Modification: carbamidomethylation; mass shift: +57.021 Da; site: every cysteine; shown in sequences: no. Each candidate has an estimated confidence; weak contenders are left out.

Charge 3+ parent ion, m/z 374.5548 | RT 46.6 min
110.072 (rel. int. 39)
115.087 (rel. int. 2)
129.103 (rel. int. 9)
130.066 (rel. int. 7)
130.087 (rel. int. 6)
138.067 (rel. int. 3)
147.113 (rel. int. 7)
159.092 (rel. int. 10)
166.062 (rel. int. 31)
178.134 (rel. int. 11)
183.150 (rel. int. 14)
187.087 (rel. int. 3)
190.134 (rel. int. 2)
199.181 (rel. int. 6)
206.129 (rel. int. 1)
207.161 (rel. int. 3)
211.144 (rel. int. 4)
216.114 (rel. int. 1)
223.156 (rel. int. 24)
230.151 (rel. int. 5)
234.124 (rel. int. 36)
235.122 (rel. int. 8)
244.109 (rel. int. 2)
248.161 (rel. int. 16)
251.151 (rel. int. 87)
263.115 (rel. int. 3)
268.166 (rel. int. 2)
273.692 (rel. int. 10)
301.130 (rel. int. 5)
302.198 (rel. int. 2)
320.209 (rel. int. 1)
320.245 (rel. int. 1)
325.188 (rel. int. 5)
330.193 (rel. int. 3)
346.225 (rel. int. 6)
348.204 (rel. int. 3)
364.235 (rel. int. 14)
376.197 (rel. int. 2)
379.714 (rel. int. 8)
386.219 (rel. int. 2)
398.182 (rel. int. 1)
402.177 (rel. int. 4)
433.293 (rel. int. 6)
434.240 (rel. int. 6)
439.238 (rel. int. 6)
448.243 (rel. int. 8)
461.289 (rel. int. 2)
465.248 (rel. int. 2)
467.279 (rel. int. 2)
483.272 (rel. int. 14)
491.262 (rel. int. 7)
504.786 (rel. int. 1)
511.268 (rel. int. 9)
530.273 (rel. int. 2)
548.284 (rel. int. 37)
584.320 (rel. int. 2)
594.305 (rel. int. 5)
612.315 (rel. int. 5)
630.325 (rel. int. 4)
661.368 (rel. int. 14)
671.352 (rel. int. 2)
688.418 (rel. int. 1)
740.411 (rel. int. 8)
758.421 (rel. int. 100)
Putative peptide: LLHPLGGWTK
Certainty: very strong
Modified residues: none; Chemical formula: C54H84N14O12; Precursor mass error: +2.9 ppm; Matched intensity: 76%; Bond coverage: 9 of 9; Neutral mass: 1120.643 Da
Ions assigned: 110.072: imm. H, 129.103: y1-H2O, 130.087: y1-NH3, 147.113: y1, 159.092: imm. W, 183.150: internal-PL-CO, 199.181: a2, 211.144: internal-PL, 216.114: internal-GW-CO, 223.156: internal-LH-CO, 230.151: y2-H2O, 235.122: internal-HP, 244.109: internal-GW, 248.161: y2, 251.151: internal-LH, 268.166: internal-PLG, 301.130: internal-GGW, 325.188: internal-PLGG, 346.225: b3-H2O, 348.204: internal-LHP, 364.235: b3, 379.714: y7^2+, 402.177: internal-GGWT, 433.293: a4, 434.240: y3, 439.238: y8-H2O^2+, 448.243: y8^2+, 461.289: b4, 491.262: y4, 504.786: y9^2+, 511.268: internal-PLGGW, 530.273: y5-H2O, 548.284: y5, 612.315: internal-PLGGWT, 661.368: y6, 688.418: b7, 740.411: y7-H2O, 758.421: y7

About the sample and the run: This sample is of Homo sapiens origin. The experiment used HCD for fragmentation.